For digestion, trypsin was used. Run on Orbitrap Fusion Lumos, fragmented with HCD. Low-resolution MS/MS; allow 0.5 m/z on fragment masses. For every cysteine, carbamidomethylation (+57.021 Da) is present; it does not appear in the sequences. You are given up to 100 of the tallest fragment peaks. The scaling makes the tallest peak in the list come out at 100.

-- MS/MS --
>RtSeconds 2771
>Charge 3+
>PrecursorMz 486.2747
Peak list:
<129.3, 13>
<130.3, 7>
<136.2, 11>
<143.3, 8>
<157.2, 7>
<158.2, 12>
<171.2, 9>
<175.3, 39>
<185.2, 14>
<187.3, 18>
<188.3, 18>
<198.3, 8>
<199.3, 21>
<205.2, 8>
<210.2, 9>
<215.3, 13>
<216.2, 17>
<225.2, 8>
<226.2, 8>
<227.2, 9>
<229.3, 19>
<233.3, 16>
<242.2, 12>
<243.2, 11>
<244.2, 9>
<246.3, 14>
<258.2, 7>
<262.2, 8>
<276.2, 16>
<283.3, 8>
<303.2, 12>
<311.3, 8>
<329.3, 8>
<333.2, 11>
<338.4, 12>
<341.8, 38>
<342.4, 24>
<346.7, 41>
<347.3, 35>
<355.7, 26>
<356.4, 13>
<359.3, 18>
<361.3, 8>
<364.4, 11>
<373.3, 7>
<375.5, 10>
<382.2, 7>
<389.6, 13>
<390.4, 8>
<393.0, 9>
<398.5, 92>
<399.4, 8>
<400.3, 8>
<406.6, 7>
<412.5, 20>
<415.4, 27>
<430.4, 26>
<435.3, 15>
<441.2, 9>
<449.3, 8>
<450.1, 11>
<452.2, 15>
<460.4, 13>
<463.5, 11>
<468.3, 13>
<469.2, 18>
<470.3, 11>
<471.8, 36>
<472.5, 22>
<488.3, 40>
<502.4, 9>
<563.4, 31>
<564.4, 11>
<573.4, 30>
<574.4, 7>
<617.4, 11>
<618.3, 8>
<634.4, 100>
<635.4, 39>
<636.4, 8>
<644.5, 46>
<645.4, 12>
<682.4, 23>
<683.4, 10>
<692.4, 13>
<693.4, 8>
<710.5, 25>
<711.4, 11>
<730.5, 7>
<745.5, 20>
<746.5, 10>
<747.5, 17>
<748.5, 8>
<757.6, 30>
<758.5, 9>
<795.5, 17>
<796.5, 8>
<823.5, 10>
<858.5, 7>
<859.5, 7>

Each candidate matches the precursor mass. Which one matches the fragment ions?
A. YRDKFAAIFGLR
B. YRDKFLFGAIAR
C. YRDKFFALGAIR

Option B.

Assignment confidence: 99%
Peak identities:
y(1)-18	157.2
y(1)-17	158.2
y(1)	175.3
y(2)	246.3
b(2)-17	303.2
y(9)(3+)	341.8
y(3)	359.3
b(6)(2+)	412.5
y(4)	430.4
b(3)	435.3
b(4)	563.4
b(4) isotope	564.4
y(6)	634.4
y(6) isotope	635.4
b(5)-18	692.4
b(5)	710.5
b(5) isotope	711.4
y(7)-17	730.5
y(7)	747.5
y(7) isotope	748.5
b(6)	823.5